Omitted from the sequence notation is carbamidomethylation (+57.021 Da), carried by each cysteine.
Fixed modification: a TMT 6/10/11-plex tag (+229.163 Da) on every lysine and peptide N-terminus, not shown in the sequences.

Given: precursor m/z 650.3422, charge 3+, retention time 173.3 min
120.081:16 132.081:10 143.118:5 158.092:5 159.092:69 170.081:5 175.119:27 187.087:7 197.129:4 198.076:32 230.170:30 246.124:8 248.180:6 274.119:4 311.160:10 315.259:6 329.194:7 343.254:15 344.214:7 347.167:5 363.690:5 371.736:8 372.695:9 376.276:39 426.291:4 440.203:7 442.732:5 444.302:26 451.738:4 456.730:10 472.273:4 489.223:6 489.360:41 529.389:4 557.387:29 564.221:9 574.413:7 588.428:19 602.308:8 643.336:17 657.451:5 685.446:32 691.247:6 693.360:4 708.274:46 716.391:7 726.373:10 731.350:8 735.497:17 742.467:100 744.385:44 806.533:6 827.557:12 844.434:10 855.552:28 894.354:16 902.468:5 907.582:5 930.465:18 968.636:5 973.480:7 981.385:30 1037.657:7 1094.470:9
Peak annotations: y1 +R 175.12, y3 +GD 347.17, y5 +GC 564.22, y7 +GS 708.27, y8 +W 894.35, y9 +S 981.39, y10 +I 1094.47, b1 +L 343.25, b2 +T 444.30, b3 +L 557.39, b4 +Q 685.45, b5 +G 742.47, b6 +I 855.55, b7 +I 968.64, y1-NH3 158.09, y7-NH3 691.25, b2-H2O 426.29, b8-H2O 1037.66, a1 315.26, a3 529.39, a4 657.45, a6 827.56, int SW-CO 246.12, int SW 274.12, immonium W 159.09, whole tag 230.17
Rank 1: LTLQGIISWGSGCGDR [99%]
Modifications: only the fixed ones; Molecular formula: C81[13C]4H138N23[15N]O26S; Theoretical neutral mass: 1948.0039 Da; Share of listed intensity explained: 55%; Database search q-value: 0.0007; From protein: Coagulation factor XII (F12, P00748); Protein's organism: Homo sapiens; Precursor neutral mass: 1948.005 Da; Order taken from the database: G10-S11, G12-C13, G14-D15

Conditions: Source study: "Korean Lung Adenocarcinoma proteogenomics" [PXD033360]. Sample: Homo sapiens. Sample conditions: material: lung tissue; clinical group: never-smoker lung adenocarcinoma without EGFR or ALK alteration; extract: tryptic peptides, high-pH reversed-phase fraction, global proteome; fraction: 2. Cleavage enzyme: trypsin. Instrument: Q Exactive (fragmentation by HCD).